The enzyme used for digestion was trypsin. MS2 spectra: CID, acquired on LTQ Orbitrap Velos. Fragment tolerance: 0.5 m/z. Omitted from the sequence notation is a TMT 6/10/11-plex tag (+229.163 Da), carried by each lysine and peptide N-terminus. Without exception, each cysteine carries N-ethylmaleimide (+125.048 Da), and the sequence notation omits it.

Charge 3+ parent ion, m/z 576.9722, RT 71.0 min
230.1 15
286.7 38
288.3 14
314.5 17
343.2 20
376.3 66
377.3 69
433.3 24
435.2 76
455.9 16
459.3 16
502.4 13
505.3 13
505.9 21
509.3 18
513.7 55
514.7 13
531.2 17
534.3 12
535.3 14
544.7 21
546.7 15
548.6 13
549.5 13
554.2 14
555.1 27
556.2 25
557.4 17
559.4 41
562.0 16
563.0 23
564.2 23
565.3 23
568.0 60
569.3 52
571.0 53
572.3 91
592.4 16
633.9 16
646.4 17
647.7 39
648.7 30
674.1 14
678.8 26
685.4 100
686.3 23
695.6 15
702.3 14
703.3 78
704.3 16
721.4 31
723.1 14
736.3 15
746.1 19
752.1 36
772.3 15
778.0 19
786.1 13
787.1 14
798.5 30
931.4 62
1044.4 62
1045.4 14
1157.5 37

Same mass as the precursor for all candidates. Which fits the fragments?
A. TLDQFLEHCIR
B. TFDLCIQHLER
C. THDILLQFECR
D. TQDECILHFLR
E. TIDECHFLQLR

D fits best. Matches among the b and y ions: 4 for A, 3 for B, 2 for C, 16 for D and 4 for E.

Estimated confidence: 99%
Peak identities: [(286.7, "y4(2+)"), (288.3, "y2"), (343.2, "y5(2+)"), (435.2, "y3"), (459.3, "b2"), (513.7, "y7(2+) or b6-H2O(2+)"), (571.0, "prec-H2O(3+)"), (572.3, "y4"), (647.7, "b8(2+)"), (685.4, "y5"), (686.3, "y5 isotope"), (703.3, "b4"), (704.3, "b4 isotope"), (721.4, "b9(2+)"), (778.0, "b10(2+)"), (798.5, "y6"), (931.4, "b5"), (1044.4, "b6"), (1045.4, "b6 isotope"), (1157.5, "b7")]